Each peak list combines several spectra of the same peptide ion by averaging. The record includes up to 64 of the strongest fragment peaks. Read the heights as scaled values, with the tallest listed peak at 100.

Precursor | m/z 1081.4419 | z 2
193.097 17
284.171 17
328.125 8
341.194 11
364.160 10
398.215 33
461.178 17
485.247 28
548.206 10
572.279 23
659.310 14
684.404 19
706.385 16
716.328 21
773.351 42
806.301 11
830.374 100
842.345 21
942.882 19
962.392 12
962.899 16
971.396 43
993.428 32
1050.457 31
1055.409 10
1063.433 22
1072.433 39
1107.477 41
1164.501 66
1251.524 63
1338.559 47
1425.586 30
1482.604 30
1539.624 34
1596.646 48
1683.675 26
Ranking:
* GYGGGSSGGGSSSGGGYGGGSSSGGHK: 0.99
Modifications: none
Molecular formula: C84H124N30O38
Calculated mass: 2160.8693 Da
Bonds covered: 22 of 26
Protein: Keratin, type I cytoskeletal 10 (KRT10, P13645)
Location: 541-567
Species: Homo sapiens
Fragment ions: 284.171 [y2], 341.194 [y3], 398.215 [y4], 485.247 [y5], 572.279 [y6], 659.310 [y7], 716.328 [y8], 773.351 [y9], 830.374 [y10], 993.428 [y11], 1050.457 [y12], 1107.477 [y13], 1164.501 [y14], 1251.524 [y15], 1338.559 [y16], 1425.586 [y17], 1482.604 [y18], 1539.624 [y19], 1596.646 [y20], 1683.675 [y21], 842.345 [y21 2+], 942.882 [y24 2+], 971.396 [y25 2+], 1055.409 [b14], 962.392 [y25-H2O 2+], 962.899 [y25-NH3 2+], 461.178 [b6-H2O], 548.206 [b7-H2O], 806.301 [b11-H2O], 193.097 [a2], 1072.433 [precursor-H2O 2+]

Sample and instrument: The biological material was derived from Homo sapiens. Dissociation method: HCD.